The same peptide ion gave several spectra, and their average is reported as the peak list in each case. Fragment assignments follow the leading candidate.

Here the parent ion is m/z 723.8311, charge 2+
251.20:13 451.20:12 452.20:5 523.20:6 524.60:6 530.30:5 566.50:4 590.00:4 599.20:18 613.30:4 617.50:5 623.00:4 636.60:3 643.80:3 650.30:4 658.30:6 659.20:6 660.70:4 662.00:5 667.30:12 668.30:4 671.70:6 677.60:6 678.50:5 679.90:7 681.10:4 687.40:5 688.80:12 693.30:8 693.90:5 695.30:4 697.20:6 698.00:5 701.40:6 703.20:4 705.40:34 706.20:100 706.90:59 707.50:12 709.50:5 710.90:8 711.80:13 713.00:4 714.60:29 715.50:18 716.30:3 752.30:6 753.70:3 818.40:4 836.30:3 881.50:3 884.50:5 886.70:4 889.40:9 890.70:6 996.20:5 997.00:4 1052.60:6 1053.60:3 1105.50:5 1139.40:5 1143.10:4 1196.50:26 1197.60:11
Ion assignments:
- 451.20: y3 +FER
- 752.30: y5 +WD
- 889.40: y6 +H
- 1139.40: y8 +SY
- 1196.50: y9 +G
- 599.20: y9(2+)
- 251.20: b2 +LH
- 695.30: b6
- 881.50: b7 +W
- 530.30: a5
- 667.30: y10(2+) or a6
- 714.60: precursor-H2O(2+)
- 452.20: y3 iso1
- 1197.60: y9 iso1
First choice: LHGSYHWDFER [very strong, 99%]
PTMs: none | Calculated monoisotopic mass: 1445.6476 Da | Bond coverage: 6 of 10 | Residues the ladder does not order: L1-H2, S4-Y5, F9-R11

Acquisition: Material from Schizosaccharomyces pombe was analysed. Method used for fragmentation: CID. MS2 resolution: low (0.5 m/z tolerance).